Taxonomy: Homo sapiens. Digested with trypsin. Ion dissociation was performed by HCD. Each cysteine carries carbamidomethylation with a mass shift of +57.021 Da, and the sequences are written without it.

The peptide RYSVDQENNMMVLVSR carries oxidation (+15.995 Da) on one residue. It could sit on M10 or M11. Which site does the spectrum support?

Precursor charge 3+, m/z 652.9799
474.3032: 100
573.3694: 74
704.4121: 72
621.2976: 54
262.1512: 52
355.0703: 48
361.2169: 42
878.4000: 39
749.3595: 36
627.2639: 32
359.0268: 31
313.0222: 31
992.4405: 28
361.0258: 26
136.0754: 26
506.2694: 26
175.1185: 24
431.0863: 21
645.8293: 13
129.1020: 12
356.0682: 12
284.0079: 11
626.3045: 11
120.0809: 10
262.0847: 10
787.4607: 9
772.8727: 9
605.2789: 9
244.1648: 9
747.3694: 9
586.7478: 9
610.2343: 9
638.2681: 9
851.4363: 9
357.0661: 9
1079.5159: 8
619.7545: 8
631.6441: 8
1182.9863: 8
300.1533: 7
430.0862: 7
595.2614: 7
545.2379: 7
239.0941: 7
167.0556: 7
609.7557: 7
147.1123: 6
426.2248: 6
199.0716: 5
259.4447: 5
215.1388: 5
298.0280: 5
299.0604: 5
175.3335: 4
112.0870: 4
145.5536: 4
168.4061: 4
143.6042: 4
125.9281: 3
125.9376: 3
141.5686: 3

The peptide is RYSVDQENNM(+15.99)MVLVSR; the site is M10. M10 accounts for b10++ at 627.2639 and y6 at 704.4121, which M11 cannot do.

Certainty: 0.99
Explained peaks:
| m/z | ion |
|---|---|
| 112.0870 | immonium R-NH3 |
| 136.0754 | immonium Y |
| 175.1185 | y1 |
| 262.0847 | int(NM(+15.99)) |
| 262.1512 | y2 |
| 361.2169 | y3 |
| 426.2248 | y7++ |
| 474.3032 | y4 |
| 506.2694 | b4 |
| 545.2379 | b9-NH3++ |
| 573.3694 | y5 |
| 621.2976 | b5 |
| 627.2639 | b10++ |
| 631.6441 | p-CH4SO+++ |
| 704.4121 | y6 |
| 749.3595 | b6 |
| 851.4363 | y7 |
| 878.4000 | b7 |
| 992.4405 | b8 |
| 1079.5159 | y9 |